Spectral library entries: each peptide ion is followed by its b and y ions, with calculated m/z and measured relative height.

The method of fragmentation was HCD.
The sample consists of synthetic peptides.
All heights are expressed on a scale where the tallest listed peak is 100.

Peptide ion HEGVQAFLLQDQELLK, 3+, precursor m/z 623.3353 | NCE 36
1. 147.113|19.0 (y1)
2. 260.197|13.0 (y2)
3. 267.109|14.0 (b2)
4. 276.132|17.0 (b5++)
5. 311.651|13.0 (b6++)
6. 324.130|5.0 (b3)
7. 373.281|12.0 (y3)
8. 385.185|2.0 (b7++)
9. 423.199|24.0 (b4)
10. 502.324|10.0 (y4)
11. 551.257|41.0 (b5)
12. 622.294|100.0 (b6)
13. 630.382|14.0 (y5)
14. 745.409|31.0 (y6)
15. 769.363|66.0 (b7)
16. 873.468|30.0 (y7)
17. 882.447|35.0 (b8)
18. 986.552|30.0 (y8)
19. 995.531|5.0 (b9)
20. 1099.636|9.0 (y9)

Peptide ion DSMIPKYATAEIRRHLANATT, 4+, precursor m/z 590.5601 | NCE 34
1. 120.066|100.0 (y1)
2. 203.066|25.0 (b2)
3. 221.113|10.0 (y2)
4. 334.107|48.0 (b3)
5. 447.191|8.0 (b4)
6. 563.301|1.0 (y15+++)
7. 576.833|7.0 (y10++)
8. 590.314|40.0 (y6)
9. 605.999|4.0 (y16+++)
10. 628.337|1.0 (b16+++)
11. 638.350|21.0 (y17+++)
12. 641.355|3.0 (y11++)
13. 652.016|4.0 (b17+++)
14. 672.339|2.0 (b6)
15. 676.045|4.0 (y18+++)
16. 676.873|5.0 (y12++)
17. 690.030|11.0 (b18+++)
18. 713.709|15.0 (b19+++)
19. 719.725|1.0 (y19+++)
20. 727.397|10.0 (y13++)
21. 747.392|13.0 (b20+++)
22. 762.916|15.0 (y14++)
23. 844.447|24.0 (y15++)
24. 908.495|8.0 (y16++)
25. 957.021|13.0 (y17++)

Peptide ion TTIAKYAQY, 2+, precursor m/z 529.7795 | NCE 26
1. 182.081|40.0 (y1)
2. 203.103|62.0 (b2)
3. 310.140|6.0 (y2)
4. 316.187|7.0 (b3)
5. 375.213|1.0 (b7++)
6. 381.177|1.0 (y3)
7. 387.224|6.0 (b4)
8. 428.732|11.0 (y7++)
9. 439.243|4.0 (b8++)
10. 479.256|2.0 (y8++)
11. 515.319|2.0 (b5)
12. 544.240|3.0 (y4)
13. 672.335|20.0 (y5)
14. 678.382|6.0 (b6)
15. 743.372|76.0 (y6)
16. 749.419|14.0 (b7)
17. 856.456|100.0 (y7)
18. 877.478|25.0 (b8)
19. 957.504|6.0 (y8)

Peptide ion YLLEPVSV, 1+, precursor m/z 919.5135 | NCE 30
1. 205.118|21.0 (y2)
2. 277.155|54.0 (b2)
3. 390.239|22.0 (b3)
4. 401.239|100.0 (y4)
5. 519.281|9.0 (b4)
6. 530.282|8.0 (y5)

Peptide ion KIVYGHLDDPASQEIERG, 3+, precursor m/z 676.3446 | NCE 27
1. 232.140|8.3 (y2)
2. 242.186|12.5 (b2)
3. 341.255|8.3 (b3)
4. 349.703|16.7 (b6++)
5. 361.183|12.5 (y3)
6. 366.188|4.2 (y6++)
7. 406.245|8.3 (b7++)
8. 409.704|8.3 (y7++)
9. 463.758|20.8 (b8++)
10. 474.267|25.0 (y4)
11. 493.749|62.5 (y9++)
12. 521.272|100.0 (b9++)
13. 551.262|4.2 (y10++)
14. 569.798|25.0 (b10++)
15. 603.310|41.7 (y5)
16. 605.317|45.8 (b11++)
17. 648.833|16.7 (b12++)
18. 665.318|8.3 (y12++)
19. 698.398|16.7 (b6)
20. 712.862|12.5 (b13++)
21. 731.368|33.3 (y6)
22. 733.847|12.5 (y13++)
23. 762.358|16.7 (y14++)
24. 777.383|16.7 (b14++)
25. 818.400|66.7 (y7)
26. 843.890|25.0 (y15++)
27. 889.437|20.8 (y8)
28. 893.424|87.5 (y16++)
29. 926.509|4.2 (b8)
30. 949.966|41.7 (y17++)
31. 986.490|62.5 (y9)
32. 1041.536|29.2 (b9)
33. 1101.517|12.5 (y10)
34. 1209.626|8.3 (b11)
35. 1216.544|12.5 (y11)

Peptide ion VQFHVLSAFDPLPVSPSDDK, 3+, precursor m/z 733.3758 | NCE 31
1. 147.113|2.0 (y1)
2. 228.134|5.0 (b2)
3. 262.140|7.0 (y2)
4. 377.167|2.0 (y3)
5. 422.706|39.0 (y8++)
6. 464.199|2.0 (y4)
7. 479.248|1.0 (y9++)
8. 512.262|9.0 (b4)
9. 527.774|2.0 (y10++)
10. 561.251|28.0 (y5)
11. 572.793|10.0 (b10++)
12. 611.330|16.0 (b5)
13. 621.319|5.0 (b11++)
14. 648.284|36.0 (y6)
15. 724.414|12.0 (b6)
16. 747.352|9.0 (y7)
17. 811.446|6.0 (b7)
18. 844.405|100.0 (y8)
19. 882.483|10.0 (b8)
20. 957.489|4.0 (y9)
21. 985.997|11.0 (y18++)
22. 1029.552|7.0 (b9)
23. 1054.542|9.0 (y10)
24. 1144.579|31.0 (b10)
25. 1169.568|1.0 (y11)
26. 1241.631|1.0 (b11)
27. 1354.715|4.0 (b12)

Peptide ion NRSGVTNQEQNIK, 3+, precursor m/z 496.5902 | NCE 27
1. 147.113|18.0 (y1)
2. 257.640|1.0 (b5++)
3. 260.197|7.0 (y2)
4. 271.151|7.0 (b2)
5. 308.164|12.0 (b6++)
6. 358.183|2.0 (b3)
7. 365.186|10.0 (b7++)
8. 374.240|13.0 (y3)
9. 380.203|3.0 (y6++)
10. 415.205|34.0 (b4)
11. 429.215|15.0 (b8++)
12. 437.225|7.0 (y7++)
13. 487.749|7.0 (y8++)
14. 493.736|2.0 (b9++)
15. 502.298|36.0 (y4)
16. 514.273|100.0 (b5)
17. 614.787|5.0 (b11++)
18. 615.321|40.0 (b6)
19. 631.341|58.0 (y5)
20. 671.329|2.0 (b12++)
21. 729.364|20.0 (b7)
22. 759.400|33.0 (y6)
23. 857.422|8.0 (b8)
24. 873.442|16.0 (y7)
25. 974.490|2.0 (y8)

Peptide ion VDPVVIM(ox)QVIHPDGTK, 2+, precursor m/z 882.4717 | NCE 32
1. 147.113|8.0 (y1)
2. 215.103|7.0 (b2)
3. 305.182|25.0 (y3)
4. 312.155|64.0 (b3)
5. 411.224|61.0 (b4)
6. 420.209|11.0 (y4)
7. 510.292|33.0 (b5)
8. 517.262|100.0 (y5)
9. 571.287|9.0 (y10++)
10. 623.376|13.0 (b6)
11. 627.829|6.0 (y11++)
12. 654.321|47.0 (y6)
13. 677.363|17.0 (y12++)
14. 767.405|33.0 (y7)
15. 775.424|79.0 (y14++)
16. 832.937|5.0 (y15++)
17. 866.473|26.0 (y8)
18. 898.470|10.0 (b8)
19. 994.532|23.0 (y9)
20. 997.539|10.0 (b9)
21. 1141.567|48.0 (y10)
22. 1254.651|65.0 (y11)
23. 1353.719|35.0 (y12)

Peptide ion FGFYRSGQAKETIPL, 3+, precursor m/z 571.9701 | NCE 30
1. 205.097|6.0 (b2)
2. 229.155|100.0 (y2)
3. 352.166|2.0 (b3)
4. 571.791|3.0 (b10++)
5. 572.329|11.0 (y5)
6. 636.312|10.0 (b11++)
7. 671.330|4.0 (b5)
8. 681.872|1.0 (y12++)
9. 686.836|16.0 (b12++)
10. 743.378|13.0 (b13++)
11. 755.407|3.0 (y13++)
12. 758.362|1.0 (b6)
13. 783.917|4.0 (y14++)
14. 943.442|4.0 (b8)
15. 1014.479|9.0 (b9)
16. 1142.574|3.0 (b10)
17. 1271.617|1.0 (b11)

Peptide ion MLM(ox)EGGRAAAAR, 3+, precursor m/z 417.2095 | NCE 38
1. 175.119|70.5 (y1)
2. 245.132|11.4 (b2)
3. 246.156|9.1 (y2)
4. 317.193|15.9 (y3)
5. 336.699|6.8 (y7++)
6. 365.209|100.0 (y8++)
7. 388.230|27.3 (y4)
8. 429.731|81.8 (y9++)
9. 459.267|47.7 (y5)
10. 503.248|34.1 (y10++)
11. 559.790|11.4 (y11++)